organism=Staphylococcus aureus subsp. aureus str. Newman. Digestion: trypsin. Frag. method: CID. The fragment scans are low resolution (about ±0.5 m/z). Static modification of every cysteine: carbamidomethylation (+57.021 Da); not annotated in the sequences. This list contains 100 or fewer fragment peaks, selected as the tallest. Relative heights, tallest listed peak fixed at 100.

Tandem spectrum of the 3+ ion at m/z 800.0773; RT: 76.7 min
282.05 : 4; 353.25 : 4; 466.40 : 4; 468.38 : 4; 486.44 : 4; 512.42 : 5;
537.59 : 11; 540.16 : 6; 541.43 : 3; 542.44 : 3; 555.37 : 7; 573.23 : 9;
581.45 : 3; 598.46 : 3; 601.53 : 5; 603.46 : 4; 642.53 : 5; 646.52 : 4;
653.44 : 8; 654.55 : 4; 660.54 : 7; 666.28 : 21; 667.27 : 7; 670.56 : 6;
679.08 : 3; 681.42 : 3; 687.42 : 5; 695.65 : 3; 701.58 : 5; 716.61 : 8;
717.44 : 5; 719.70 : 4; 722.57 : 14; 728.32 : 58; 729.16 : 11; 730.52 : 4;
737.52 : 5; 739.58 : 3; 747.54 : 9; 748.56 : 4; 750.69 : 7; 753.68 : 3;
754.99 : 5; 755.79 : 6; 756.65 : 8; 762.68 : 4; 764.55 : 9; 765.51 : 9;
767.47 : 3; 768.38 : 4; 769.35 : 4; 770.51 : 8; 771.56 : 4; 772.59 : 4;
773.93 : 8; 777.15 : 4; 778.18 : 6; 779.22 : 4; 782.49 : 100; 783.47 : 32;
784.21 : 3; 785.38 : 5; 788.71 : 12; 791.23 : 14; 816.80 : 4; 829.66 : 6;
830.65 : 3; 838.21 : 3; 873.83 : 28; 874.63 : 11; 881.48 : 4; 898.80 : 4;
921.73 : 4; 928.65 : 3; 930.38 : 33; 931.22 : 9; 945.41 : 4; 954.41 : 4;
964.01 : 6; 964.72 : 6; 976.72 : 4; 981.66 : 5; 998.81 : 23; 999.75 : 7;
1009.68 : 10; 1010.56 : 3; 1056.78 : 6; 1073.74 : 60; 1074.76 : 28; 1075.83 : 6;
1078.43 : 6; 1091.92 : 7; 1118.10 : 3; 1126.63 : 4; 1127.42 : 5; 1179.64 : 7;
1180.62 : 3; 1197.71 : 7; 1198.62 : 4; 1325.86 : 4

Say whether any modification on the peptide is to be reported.
No, there is none to report.

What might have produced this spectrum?
SEWHINNQSTKPFLIQQAEK
Match probability: 99%

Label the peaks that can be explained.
{"537.59": "y9++", "601.53": "y10++", "603.46": "y5+", "653.44": "b5+", "654.55": "b5+ M+1", "666.28": "y17+++", "716.61": "y6+", "717.44": "y6+ M+1", "728.32": "y18+++", "767.47": "b6+", "829.66": "y7+", "830.65": "y7+ M+1", "873.83": "y15++", "881.48": "b7+", "930.38": "y16++", "976.72": "y8+", "998.81": "y17++", "1009.68": "b8+", "1010.56": "b8+ M+1", "1073.74": "y9+", "1074.76": "y9+ M+1", "1197.71": "b10+", "1198.62": "b10+ M+1", "1325.86": "b11+"}

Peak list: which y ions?
y5, y6, y7, y8, y9, y10, y15, y16, y17 and y18.

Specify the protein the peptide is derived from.
Uncharacterized protein (NWMN_0762, A0A0H3KBM1), residues 2 to 21.